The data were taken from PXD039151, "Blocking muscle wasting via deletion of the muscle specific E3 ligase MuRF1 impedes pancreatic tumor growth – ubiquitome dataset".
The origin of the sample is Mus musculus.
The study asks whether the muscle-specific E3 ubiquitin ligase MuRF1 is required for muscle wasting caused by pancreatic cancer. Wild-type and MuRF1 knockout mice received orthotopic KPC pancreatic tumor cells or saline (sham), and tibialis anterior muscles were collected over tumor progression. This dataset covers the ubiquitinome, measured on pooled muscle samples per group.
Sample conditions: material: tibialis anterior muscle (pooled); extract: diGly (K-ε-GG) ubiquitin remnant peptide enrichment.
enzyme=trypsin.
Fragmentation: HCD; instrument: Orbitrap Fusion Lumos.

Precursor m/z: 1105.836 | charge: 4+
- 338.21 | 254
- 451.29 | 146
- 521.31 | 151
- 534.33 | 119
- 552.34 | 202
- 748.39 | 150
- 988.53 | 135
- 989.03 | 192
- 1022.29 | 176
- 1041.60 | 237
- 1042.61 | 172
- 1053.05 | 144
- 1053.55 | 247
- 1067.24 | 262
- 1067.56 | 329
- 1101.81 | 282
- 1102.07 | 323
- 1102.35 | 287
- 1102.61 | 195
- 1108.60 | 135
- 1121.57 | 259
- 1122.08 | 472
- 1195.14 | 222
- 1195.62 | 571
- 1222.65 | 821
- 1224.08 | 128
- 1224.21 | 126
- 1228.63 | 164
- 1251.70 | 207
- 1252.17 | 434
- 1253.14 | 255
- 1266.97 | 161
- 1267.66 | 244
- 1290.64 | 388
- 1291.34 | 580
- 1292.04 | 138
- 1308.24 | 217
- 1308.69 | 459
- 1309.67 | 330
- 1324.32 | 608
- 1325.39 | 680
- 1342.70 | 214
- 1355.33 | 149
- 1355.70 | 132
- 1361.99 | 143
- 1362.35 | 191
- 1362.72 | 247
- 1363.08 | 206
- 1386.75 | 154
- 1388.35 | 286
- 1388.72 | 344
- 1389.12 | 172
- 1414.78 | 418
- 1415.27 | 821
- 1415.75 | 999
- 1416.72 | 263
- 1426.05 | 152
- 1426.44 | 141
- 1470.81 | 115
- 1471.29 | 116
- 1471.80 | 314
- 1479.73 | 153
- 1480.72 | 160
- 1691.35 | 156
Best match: (-17.03)-QLLLTADDRVNPC(+57.02)IGGVILFHETLYQKADDGRPFPQVIK
Assignment confidence: fairly confident
PTMs: cyclisation to pyroglutamate on the N-terminus and carbamidomethylation on C13
Molecular formula: C200H315N53O58S
Calculated mass: 4419.3049 Da
Explained intensity: 25%
Protein match: Fructose-bisphosphate aldolase A (Aldoa, P05064)
Residues: 61-99
Taxon: Mus musculus
Measured neutral mass: 4419.315 Da
Order taken from the database: Q1-L3, A6-V10, P12-C13, G15-L19, T23-Q26, A28-D30, G31-K39
Peak assignments: [(338.21, "b3+"), (451.29, "b4+"), (521.31, "y9++"), (534.33, "b5-H2O+"), (552.34, "b5+"), (988.53, "y17++"), (989.03, "y17++ isotope"), (1053.05, "y18++"), (1053.55, "y18++ isotope"), (1108.60, "b10+"), (1121.57, "y19++"), (1195.14, "y20++"), (1222.65, "b11+"), (1342.70, "y12+"), (1414.78, "y25++"), (1470.81, "y13+"), (1471.29, "y26++"), (1471.80, "y26++ isotope"), (1479.73, "b13+")]